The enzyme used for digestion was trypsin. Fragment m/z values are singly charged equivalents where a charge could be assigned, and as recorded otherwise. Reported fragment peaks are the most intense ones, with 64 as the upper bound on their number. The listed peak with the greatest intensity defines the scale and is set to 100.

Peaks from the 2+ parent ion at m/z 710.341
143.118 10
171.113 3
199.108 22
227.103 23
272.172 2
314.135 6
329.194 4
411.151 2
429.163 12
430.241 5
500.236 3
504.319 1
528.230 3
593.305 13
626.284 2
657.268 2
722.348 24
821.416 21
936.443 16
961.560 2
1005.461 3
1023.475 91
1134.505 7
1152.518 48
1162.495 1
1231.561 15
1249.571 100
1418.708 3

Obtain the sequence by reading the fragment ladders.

Precursor m/z 710.341 at 2+ works out to 1418.667 Da neutral mass.

The y-ion series, read from the C-terminus, with a start of 19.018 (water plus a proton):
y2 272.172: +253.154 = tentatively P + R, order unknown
y3 329.194: +57.022 = G
y4 430.241: +101.047 = T
y5 593.305: +163.064 = Y
y6 722.348: +129.043 = E
y7 821.416: +99.068 = V
y8 936.443: +115.027 = D
y9 1023.475: +87.032 = S
y10 1152.518: +129.043 = E
y11 1249.571: +97.053 = P
Taking the last y ion from MH+ leaves 170.10 = tentatively A + V, or G + L/I, order unknown

Reading, N- to C-terminus: [gap 170.10]PESDVEYTG[gap 253.154] (unresolved stretches are given as masses).

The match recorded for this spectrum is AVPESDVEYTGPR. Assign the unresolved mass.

170.10 = AV (calculated 170.106)
253.154 = PR (calculated 253.154)
The peptide's calculated mass is 1418.668 Da.

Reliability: almost certain, 99%
Annotation:
272.17: y2
329.19: y3
430.24: y4
593.31: y5
722.35: y6
821.42: y7
936.44: y8
1023.48: y9
1152.52: y10
1249.57: y11
171.11: b2
1005.46: y9-H2O
1134.51: y10-H2O
1231.56: y11-H2O
143.12: a2
199.11: internal-PE-CO
227.10: internal-PE
314.14: internal-PES
429.16: internal-PESD
528.23: internal-PESDV